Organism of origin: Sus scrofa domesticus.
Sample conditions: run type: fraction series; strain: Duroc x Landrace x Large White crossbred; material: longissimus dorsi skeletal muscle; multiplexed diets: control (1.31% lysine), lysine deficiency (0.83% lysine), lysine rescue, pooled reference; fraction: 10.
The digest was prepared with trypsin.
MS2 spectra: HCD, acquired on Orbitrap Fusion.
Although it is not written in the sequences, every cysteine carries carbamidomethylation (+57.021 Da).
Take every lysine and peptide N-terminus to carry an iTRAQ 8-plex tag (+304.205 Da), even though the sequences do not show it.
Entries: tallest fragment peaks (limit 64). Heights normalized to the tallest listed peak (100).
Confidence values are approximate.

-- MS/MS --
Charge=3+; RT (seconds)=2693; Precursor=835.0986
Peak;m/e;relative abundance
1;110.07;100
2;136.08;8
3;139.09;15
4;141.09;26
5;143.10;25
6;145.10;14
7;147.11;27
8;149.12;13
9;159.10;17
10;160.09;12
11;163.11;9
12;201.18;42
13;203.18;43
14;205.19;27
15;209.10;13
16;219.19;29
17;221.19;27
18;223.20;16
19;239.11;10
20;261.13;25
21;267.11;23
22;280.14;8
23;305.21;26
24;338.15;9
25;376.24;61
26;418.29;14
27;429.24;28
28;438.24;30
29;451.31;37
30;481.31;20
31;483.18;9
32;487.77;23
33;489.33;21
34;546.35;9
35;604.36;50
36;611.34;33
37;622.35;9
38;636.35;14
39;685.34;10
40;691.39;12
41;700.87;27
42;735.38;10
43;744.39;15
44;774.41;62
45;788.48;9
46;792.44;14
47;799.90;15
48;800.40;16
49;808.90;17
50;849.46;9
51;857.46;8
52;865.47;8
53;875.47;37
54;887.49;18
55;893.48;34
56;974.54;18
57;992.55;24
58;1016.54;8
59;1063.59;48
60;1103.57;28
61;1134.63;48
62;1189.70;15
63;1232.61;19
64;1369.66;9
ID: ALDSTTVAAHESEIYCK - very high, 99%
Mods: only the fixed ones | Molecular formula: C94[13C]14H175N27[15N]2O36S | Precursor error: -5.8 ppm | Share of listed intensity explained: 61% | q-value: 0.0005 | Residues whose order the peaks leave open: none
Explained peaks: 451.31 -> y1, 611.34 -> y2, 774.41 -> y3, 887.49 -> y4, 1016.54 -> y5, 1103.57 -> y6, 1232.61 -> y7, 1369.66 -> y8, 685.34 -> y8^2, 376.24 -> b1, 489.33 -> b2, 604.36 -> b3, 691.39 -> b4, 792.44 -> b5, 893.48 -> b6, 992.55 -> b7, 1063.59 -> b8, 1134.63 -> b9, 636.35 -> b10^2, 700.87 -> b11^2, 744.39 -> b12^2, 808.90 -> b13^2, 875.47 -> b6-18, 974.54 -> b7-18, 735.38 -> b12-18^2, 799.90 -> b13-18^2, 209.10 -> int AH, 239.11 -> int HE-28, 267.11 -> int HE, 280.14 -> int AAH, 338.15 -> int AHE, 483.18 -> int HESE, 110.07 -> H immonium, 136.08 -> Y immonium, 800.40 -> b13-18^2 iso1